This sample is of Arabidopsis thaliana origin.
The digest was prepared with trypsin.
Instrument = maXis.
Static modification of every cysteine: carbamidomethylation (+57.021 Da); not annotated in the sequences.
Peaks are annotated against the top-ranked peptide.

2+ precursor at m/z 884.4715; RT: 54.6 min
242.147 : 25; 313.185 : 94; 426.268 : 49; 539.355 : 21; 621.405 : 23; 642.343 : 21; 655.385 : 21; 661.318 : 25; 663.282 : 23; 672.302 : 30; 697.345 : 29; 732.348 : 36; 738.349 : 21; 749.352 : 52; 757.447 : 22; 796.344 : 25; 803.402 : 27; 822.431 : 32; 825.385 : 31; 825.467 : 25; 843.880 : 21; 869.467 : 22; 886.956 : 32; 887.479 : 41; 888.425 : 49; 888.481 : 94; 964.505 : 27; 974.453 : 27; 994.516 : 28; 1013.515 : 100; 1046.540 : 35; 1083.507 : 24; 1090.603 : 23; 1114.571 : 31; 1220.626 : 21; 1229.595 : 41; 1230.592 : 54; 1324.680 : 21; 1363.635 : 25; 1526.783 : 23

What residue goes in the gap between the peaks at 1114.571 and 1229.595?
Gap 115.024: aspartate (D), residue mass 115.027.

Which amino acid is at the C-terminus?
Arginine (R).

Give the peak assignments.
732.348 -> y5+; 1013.515 -> y8+; 1114.571 -> y9+; 1229.595 -> y10+; 1526.783 -> y13+; 242.147 -> b2+; 313.185 -> b3+; 426.268 -> b4+; 539.355 -> b5+; 1324.680 -> y11-H2O+; 1230.592 -> y10+ 13C

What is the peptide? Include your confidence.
{"IQALIDTPALDWQQR": 0.99}

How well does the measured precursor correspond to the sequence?
Calculated m/z 884.4730 implies an error of -1.7 ppm.